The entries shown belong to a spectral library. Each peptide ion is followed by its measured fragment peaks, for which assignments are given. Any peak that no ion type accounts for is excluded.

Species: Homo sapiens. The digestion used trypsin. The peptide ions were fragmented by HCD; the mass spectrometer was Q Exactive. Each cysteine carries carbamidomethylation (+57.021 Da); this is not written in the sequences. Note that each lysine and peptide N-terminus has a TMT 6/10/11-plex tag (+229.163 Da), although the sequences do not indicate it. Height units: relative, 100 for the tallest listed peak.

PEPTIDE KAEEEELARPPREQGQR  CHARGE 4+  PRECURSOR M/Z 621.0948
157.109(5) (y1-H2O)
175.119(25) (y1)
230.170(41) (whole tag)
294.218(7) (b1^2)
394.257(7) (b3^2)
458.781(9) (b4^2)
484.258(8) (y8^2)
523.299(9) (b5^2)
587.822(31) (b6^2)
599.294(11) (y5-H2O)
616.591(11) (p-H2O^4)
616.839(100) (p-NH3^4)
617.088(94) (p-NH3^4 isotope)
644.364(11) (b7^2)
679.883(7) (b8^2)
757.931(11) (b9^2)
853.428(10) (y7-NH3)
Conf.: 0.99

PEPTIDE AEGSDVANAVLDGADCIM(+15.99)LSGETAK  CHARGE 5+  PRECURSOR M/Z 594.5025
143.118(5) (int(VA-CO))
158.092(6) (int(AN-CO))
171.113(4) (int(VA))
173.056(4) (int(DG))
183.113(4) (int(LS-H2O))
186.087(19) (int(AN))
201.124(5) (int(LS))
229.118(5) (int(LD))
230.170(20) (whole tag)
244.093(4) (int(DGA))
257.124(6) (int(ANA))
276.065(5) (int(DC))
285.156(8) (int(VAN))
286.140(4) (int(DVA))
301.207(5) (b1)
376.276(68) (y1)
430.250(8) (b2)
447.313(35) (y2)
487.272(5) (b3)
548.361(11) (y3)
556.294(4) (b4-H2O)
574.304(6) (b4)
689.331(100) (b5)
716.413(7) (y5-H2O)
734.425(19) (y5)
760.410(3) (a6)
788.399(35) (b6)
803.446(4) (y6-H2O)
821.458(8) (y6)
859.436(25) (b7)
973.478(7) (b8)
1044.517(7) (b9)
Conf.: 0.90

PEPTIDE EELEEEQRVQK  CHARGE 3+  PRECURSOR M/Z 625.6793
230.170(100) (whole tag)
259.092(4) (int(EE))
331.218(11) (a1)
359.212(19) (b1)
376.276(44) (y1)
435.771(8) (y5-NH3^2)
444.285(67) (y5^2)
460.261(10) (a2)
487.308(16) (y2-NH3)
488.255(30) (b2)
504.334(43) (y2)
508.806(20) (y6^2)
573.325(20) (y7^2)
601.341(26) (b3)
603.404(28) (y3)
619.676(7) (p-H2O^3)
636.817(12) (b8^2)
694.390(11) (y9^2)
702.387(9) (a4)
730.380(42) (b4)
742.479(9) (y4-NH3)
750.381(7) (b10^2)
758.912(12) (y10^2)
988.464(30) (b6)
1116.521(8) (b7)
Conf.: 0.99

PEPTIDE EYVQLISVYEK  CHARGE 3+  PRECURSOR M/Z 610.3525
136.076(16) (Y immonium)
159.113(7) (int(SV-CO))
183.113(3) (int(IS-H2O))
187.108(2) (int(SV))
201.124(3) (int(IS))
230.170(27) (whole tag)
265.118(3) (int(YE-CO))
293.114(2) (int(YE))
331.218(3) (a1)
359.213(15) (b1)
376.276(43) (y1)
487.308(6) (y2-H2O)
494.281(5) (a2)
505.319(40) (y2)
522.277(49) (b2)
593.350(9) (a3)
621.345(57) (b3)
650.368(1) (y3-H2O)
668.383(51) (y3)
721.409(10) (a4)
749.404(100) (b4)
767.451(8) (y4)
834.493(5) (a5)
836.477(1) (y5-H2O)
845.458(2) (b5-NH3)
854.483(26) (y5)
862.488(35) (b5)
967.568(3) (y6)
975.578(3) (b6)
1044.595(12) (b7-H2O)
1062.602(3) (b7)
Conf.: 0.99